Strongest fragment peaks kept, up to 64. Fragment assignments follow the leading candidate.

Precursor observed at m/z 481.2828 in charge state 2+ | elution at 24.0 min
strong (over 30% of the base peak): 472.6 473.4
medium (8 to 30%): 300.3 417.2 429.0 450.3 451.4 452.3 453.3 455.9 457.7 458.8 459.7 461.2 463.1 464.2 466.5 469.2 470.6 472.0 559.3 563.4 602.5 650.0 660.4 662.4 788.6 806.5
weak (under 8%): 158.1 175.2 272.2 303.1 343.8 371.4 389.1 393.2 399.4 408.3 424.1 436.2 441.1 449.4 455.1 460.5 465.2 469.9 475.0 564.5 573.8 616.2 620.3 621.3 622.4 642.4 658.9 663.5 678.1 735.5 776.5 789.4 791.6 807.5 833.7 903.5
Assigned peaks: 472.6 is precursor-H2O++, 662.4 is y5, 563.4 is y4, 300.3 is b3, 450.3 is y3, 417.2 is y7++, 399.4 is b4, 272.2 is a3, 663.5 is y5 M+1, 776.5 is y6, 642.4 is b6-NH3, 303.1 is y2, 564.5 is y4 M+1, 158.1 is a2
Hits:
1) [Carbamidomethyl]-AGNVIFRK | 0.85
PTMs: carbamidomethylation on the N-terminus
Calculated mass: 960.5505 Da
Explained intensity: 22%
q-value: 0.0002
Organism: Mus musculus
Neutral mass: 960.551 Da

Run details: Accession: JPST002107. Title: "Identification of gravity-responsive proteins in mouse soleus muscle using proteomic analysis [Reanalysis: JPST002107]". The biological material was derived from Mus musculus. Sample details: strain: C57BL/6J; material: soleus muscle; treatment: hypergravity. Digestion was done with trypsin. The instrument used was LTQ Orbitrap Elite. Expect fragment mass errors of up to 0.5 m/z.